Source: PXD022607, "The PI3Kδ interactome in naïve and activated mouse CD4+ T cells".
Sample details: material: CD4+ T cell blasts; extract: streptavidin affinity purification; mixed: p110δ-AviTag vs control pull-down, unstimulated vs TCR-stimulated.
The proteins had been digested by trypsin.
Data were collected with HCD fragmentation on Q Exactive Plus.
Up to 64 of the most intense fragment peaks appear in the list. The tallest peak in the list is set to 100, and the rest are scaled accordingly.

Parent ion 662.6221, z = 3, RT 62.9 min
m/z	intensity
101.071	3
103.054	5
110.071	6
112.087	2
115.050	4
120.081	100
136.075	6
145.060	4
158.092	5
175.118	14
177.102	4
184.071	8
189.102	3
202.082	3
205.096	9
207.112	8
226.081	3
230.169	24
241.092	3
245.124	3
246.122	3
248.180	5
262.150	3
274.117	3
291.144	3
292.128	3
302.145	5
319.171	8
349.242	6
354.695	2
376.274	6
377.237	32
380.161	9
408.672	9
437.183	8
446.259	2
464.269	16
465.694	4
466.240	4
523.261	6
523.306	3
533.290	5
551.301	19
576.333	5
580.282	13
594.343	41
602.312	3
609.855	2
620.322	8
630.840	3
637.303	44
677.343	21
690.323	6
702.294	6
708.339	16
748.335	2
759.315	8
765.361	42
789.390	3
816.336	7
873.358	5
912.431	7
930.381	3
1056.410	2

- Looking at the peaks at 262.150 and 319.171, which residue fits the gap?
  Difference 57.021, in line with glycine (G) (residue mass 57.021).

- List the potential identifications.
  [+229.1629]-FSSC[+47.9847]GGGGGSFGAGGGFGSR [0.90]

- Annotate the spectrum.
  - imm. R-NH3, 112.087
- GG internal, 115.050
- imm. F, 120.081
- GS internal, 145.060
- y1-NH3, 158.092
- y1, 175.118
- FG-CO internal, 177.102
- GGS-H2O internal, 184.071
- GGS internal, 202.082
- FG internal, 205.096
- tag ion, 230.169
- y2-NH3, 245.124
- y2, 262.150
- GSF-H2O internal, 274.117
- GSF internal, 292.128
- y3-NH3, 302.145
- y3, 319.171
- a1, 349.242
- b1, 377.237
- b2-H2O, 446.259
- b2, 464.269
- y4, 466.240
- y5, 523.261
- a3, 523.306
- b3-H2O, 533.290
- b3, 551.301
- y6, 580.282
- y7, 637.303
- y8-H2O, 690.323
- b4, 702.294
- y8, 708.339
- y9-NH3, 748.335
- b5, 759.315
- y9, 765.361
- b6, 816.336
- b7, 873.358
- y10, 912.431
- b8, 930.381

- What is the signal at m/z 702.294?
  The ion at m/z 702.294 is b4, corresponding to the first 4 residues (FSSC), charge 1+.

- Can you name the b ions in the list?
  b1, b2, b3, b4, b5, b6, b7 and b8.

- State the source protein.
  Keratin, type II cytoskeletal 1 (KRT1, P04264, Homo sapiens), residues 46 to 65.